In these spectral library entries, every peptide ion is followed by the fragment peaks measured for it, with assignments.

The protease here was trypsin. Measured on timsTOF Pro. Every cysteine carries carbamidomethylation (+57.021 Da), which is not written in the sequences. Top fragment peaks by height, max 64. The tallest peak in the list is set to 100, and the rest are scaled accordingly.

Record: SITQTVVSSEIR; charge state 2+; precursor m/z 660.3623
159.305 : 3%
161.648 : 3%
199.066 : 4%
223.992 : 4%
230.114 : 5% = internal TQ
252.096 : 4%
284.152 : 3%
288.201 : 5% = y2
304.118 : 4%
316.092 : 8%
332.171 : 4%
353.181 : 4%
361.147 : 4%
384.156 : 3%
401.183 : 11%
412.226 : 5%
415.581 : 3%
440.120 : 4%
448.697 : 4%
460.607 : 4%
496.242 : 7%
500.198 : 9%
504.276 : 17% = y4
510.280 : 8%
513.267 : 5% = b5-H2O
521.261 : 4%
531.277 : 9% = b5
534.274 : 3%
543.282 : 9%
543.296 : 4%
551.298 : 9% = y10-H2O^2+
557.661 : 3%
560.223 : 5%
564.252 : 4%
578.678 : 6%
586.684 : 4%
591.308 : 52% = y5
591.333 : 5%
595.328 : 4%
607.838 : 4% = y11-H2O^2+
617.688 : 3%
619.833 : 4%
630.253 : 5%
634.333 : 3%
638.825 : 4%
642.345 : 8%
652.263 : 7%
674.055 : 3%
690.375 : 72% = y6
759.358 : 4%
762.125 : 3%
763.375 : 11%
773.433 : 3%
789.448 : 91% = y7
872.483 : 10% = y8-H2O
875.426 : 4%
890.492 : 100% = y8
892.423 : 34%
932.396 : 3%
1001.525 : 6% = y9-NH3
1001.532 : 9%
1018.550 : 32% = y9
1101.582 : 20% = y10-H2O
1119.594 : 11% = y10
Est. probability: 0.99

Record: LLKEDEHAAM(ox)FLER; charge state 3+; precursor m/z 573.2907
311.626 : 9%
338.039 : 10%
346.111 : 7%
407.113 : 8%
428.707 : 9%
434.733 : 10%
454.747 : 13%
463.743 : 12%
484.205 : 11%
485.209 : 12%
487.240 : 11% = y8-NH3^2+
489.986 : 9%
496.745 : 22%
511.172 : 8%
512.646 : 12%
514.126 : 9%
528.114 : 9%
532.769 : 8%
547.287 : 12% = y4-NH3
552.286 : 8%
560.264 : 15% = y9^2+
563.304 : 16%
577.776 : 8% = b10^2+
578.289 : 8%
585.776 : 8%
592.301 : 7%
608.771 : 9% = y10-H2O^2+
611.279 : 18%
615.288 : 9%
630.296 : 9%
630.320 : 14%
632.316 : 10%
639.272 : 15%
647.350 : 33% = y5-CH4SO
651.368 : 8%
682.304 : 15% = y11^2+
700.314 : 9%
706.839 : 12%
711.345 : 30% = y5
718.386 : 94% = y6-CH4SO
724.361 : 8%
752.363 : 10%
753.356 : 11%
770.877 : 8%
771.388 : 21%
782.384 : 11% = y6
783.398 : 19%
789.426 : 95% = y7-CH4SO
801.285 : 10%
849.380 : 13%
853.424 : 31% = y7
853.453 : 16%
865.448 : 7% = b7
926.471 : 9%
990.479 : 34% = y8
1055.514 : 17%
1058.536 : 9%
1170.548 : 12% = y10-CH4SO
1234.554 : 32% = y10
1281.582 : 29%
1299.593 : 44% = y11-CH4SO
1427.685 : 100% = y12-CH4SO
1491.692 : 90% = y12
1604.771 : 33% = y13
Est. probability: 0.99

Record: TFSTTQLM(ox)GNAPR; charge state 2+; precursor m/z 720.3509
221.124 : 29%
249.120 : 8% = b2
272.170 : 34% = y2
278.152 : 8%
319.139 : 11%
343.215 : 11%
355.230 : 8%
457.249 : 16% = y4
496.182 : 8%
501.247 : 17%
503.753 : 8%
513.706 : 11%
514.271 : 44% = y5
521.243 : 8%
521.792 : 10%
530.202 : 8%
544.262 : 9% = y10-NH3^2+
553.279 : 9%
555.235 : 9%
555.590 : 8%
555.690 : 8%
561.245 : 8%
569.767 : 12%
570.814 : 8%
573.262 : 13%
596.296 : 22% = y11^2+
635.865 : 15%
643.265 : 25%
652.311 : 8%
660.823 : 9% = y12-H2O^2+
661.307 : 100% = y6
662.223 : 8%
667.310 : 11%
679.336 : 22%
681.320 : 9%
688.837 : 14%
692.369 : 17%
699.359 : 8%
710.392 : 21% = y7-CH4SO
711.848 : 9%
712.351 : 24%
712.372 : 9%
762.364 : 8% = b7-NH3
774.390 : 63% = y7
778.360 : 20%
779.393 : 20% = b7
838.448 : 39% = y8-CH4SO
885.418 : 14% = y8-NH3
902.447 : 78% = y8
939.493 : 13% = y9-CH4SO
940.502 : 16%
953.496 : 9%
985.484 : 20% = y9-H2O
1003.496 : 61% = y9
1104.549 : 40% = y10
1127.578 : 32% = y11-CH4SO
1155.537 : 19%
1175.580 : 8%
1191.587 : 15% = y11
1193.588 : 12%
1420.632 : 26%
1420.644 : 27%
1439.644 : 74%
1439.712 : 89%
Est. probability: 0.99